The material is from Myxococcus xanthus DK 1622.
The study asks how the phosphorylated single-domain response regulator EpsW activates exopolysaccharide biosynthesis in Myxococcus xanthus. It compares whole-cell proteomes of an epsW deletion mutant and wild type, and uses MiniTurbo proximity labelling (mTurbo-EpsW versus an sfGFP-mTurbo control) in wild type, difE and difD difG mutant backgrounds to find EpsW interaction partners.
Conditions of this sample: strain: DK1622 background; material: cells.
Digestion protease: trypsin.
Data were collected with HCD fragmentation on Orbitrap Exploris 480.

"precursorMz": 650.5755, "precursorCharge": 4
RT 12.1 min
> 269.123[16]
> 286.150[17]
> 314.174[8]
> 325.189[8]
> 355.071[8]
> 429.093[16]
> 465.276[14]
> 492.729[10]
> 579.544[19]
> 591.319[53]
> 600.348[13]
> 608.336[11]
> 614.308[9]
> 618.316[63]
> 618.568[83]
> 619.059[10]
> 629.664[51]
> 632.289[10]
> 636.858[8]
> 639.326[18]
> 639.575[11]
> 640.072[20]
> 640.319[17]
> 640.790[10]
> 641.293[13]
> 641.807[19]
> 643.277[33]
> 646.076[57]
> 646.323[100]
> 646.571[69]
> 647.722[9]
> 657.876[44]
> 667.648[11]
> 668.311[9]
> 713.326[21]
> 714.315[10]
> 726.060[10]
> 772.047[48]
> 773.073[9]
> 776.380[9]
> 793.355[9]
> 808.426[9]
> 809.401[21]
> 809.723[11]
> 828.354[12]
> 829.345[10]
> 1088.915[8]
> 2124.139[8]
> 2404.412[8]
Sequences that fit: {"ERPSNEDREGDVTVSTARPTQVR": "90%"}
Modifications: none
Molecular formula: C104H175N37O41
Mass error: -0.7 ppm
Cleavages seen: 8 of 22
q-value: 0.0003
From protein: D-aminopeptidase (dmpA, Q1D4Z9)
Taxon: Myxococcus xanthus
Precursor neutral mass: 2598.273 Da
Residues whose order the peaks leave open: P3-E6, E9-D11, T13-R18, P19-R23
What each peak is:
- 600.35: y5
- 608.34: y11++
- 657.88: y12++
- 808.43: y15++
- 591.32: y16+++
- 629.66: y17+++
- 772.05: y21+++
- 618.32: y22++++
- 286.15: b2
- 713.33: b6
- 828.35: b7
- 492.73: b8++
- 643.28: b11++
- 269.12: b2-NH3
- 646.08: p-H2O++++
- 646.32: p-NH3++++
- 618.57: y22++++ iso1
- 646.57: p-NH3++++ iso1